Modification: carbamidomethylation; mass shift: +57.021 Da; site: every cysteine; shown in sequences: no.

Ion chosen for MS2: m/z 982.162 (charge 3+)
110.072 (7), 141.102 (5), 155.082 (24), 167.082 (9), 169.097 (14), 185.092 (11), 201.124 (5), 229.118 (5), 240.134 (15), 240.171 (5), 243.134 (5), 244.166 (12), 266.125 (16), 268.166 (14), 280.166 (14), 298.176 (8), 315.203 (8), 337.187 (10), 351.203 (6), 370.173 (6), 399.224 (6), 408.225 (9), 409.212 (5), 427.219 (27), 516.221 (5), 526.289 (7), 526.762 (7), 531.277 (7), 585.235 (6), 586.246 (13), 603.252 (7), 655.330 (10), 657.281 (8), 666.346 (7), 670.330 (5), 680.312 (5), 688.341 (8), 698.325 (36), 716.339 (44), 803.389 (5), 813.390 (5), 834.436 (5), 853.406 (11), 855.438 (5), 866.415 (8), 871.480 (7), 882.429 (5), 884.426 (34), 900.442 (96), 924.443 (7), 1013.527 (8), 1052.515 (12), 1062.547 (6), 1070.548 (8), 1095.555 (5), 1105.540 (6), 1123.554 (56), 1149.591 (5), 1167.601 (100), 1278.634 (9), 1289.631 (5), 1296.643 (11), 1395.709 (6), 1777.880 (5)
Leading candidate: HQYSSIPAPAAPSIEVEPGLPSGQTDAPK
Match confidence: firm, 99%
Runners-up: -
Formula: C130H202N34O44
Calculated mass: 2943.4614 Da
Explained intensity: 88%
Backbone bonds with an ion: 18 of 28
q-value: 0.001
Neutral mass: 2943.464 Da
Order taken from the database: H1-Q2, Y3-S4, P9-A10, P12-E15, S22-Q24, T25-D26, P28-K29
Identified fragments:
110.072 7 immonium H
141.102 5 int(PA-CO)
155.082 24 int(PG)
167.082 9 int(PS-H2O)
169.097 14 int(PA)
185.092 11 int(PS)
201.124 5 int(SI)
229.118 5 int(EV)
240.134 15 int(APA)
240.171 5 n/a
243.134 5 int(IE)
244.166 12 y2+
266.125 16 b2+
268.166 14 int(PGL)
280.166 14 n/a
298.176 8 y3-NH3+
315.203 8 y3+
337.187 10 int(PAPA)
351.203 6 n/a
370.173 6 int(PSGQ)
399.224 6 n/a
408.225 9 int(PAPAA)
409.212 5 n/a
427.219 27 int(PSIE)
516.221 5 b4+
526.289 7 int(PSIEV)
526.762 7 b10++
531.277 7 y5+
585.235 6 n/a
586.246 13 int(PSGQTD)
603.252 7 b5+
655.330 10 int(PSIEVE)
657.281 8 n/a
666.346 7 n/a
670.330 5 n/a
680.312 5 n/a
688.341 8 a6+
698.325 36 b6-H2O+
716.339 44 b6+
803.389 5 y8+
813.390 5 b7+
834.436 5 n/a
853.406 11 n/a
855.438 5 n/a
866.415 8 b8-H2O+
871.480 7 n/a
882.429 5 y9-H2O+
884.426 34 b8+
900.442 96 y9+
924.443 7 n/a
1013.527 8 y10+
1052.515 12 b10+
1062.547 6 b21-H2O++
1070.548 8 y11+
1095.555 5 a11+
1105.540 6 b11-H2O+
1123.554 56 b11+
1149.591 5 y12-H2O+
1167.601 100 y12+
1278.634 9 y13-H2O+
1289.631 5 b13-H2O+
1296.643 11 y13+
1395.709 6 y14+
1777.880 5 b17+

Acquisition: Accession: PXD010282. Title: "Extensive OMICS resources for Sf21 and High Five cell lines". Organisms in this study: Spodoptera frugiperda and Trichoplusia ni. The sample: strain: Sf21; material: cells; extract: tryptic peptides, high pH reversed-phase prefractionated; method: MaxQuant Andromeda peak list, HCD FTMS. The proteins underwent trypsin digestion. Where isotope peaks gave a fragment's charge, it was converted to its singly charged m/z.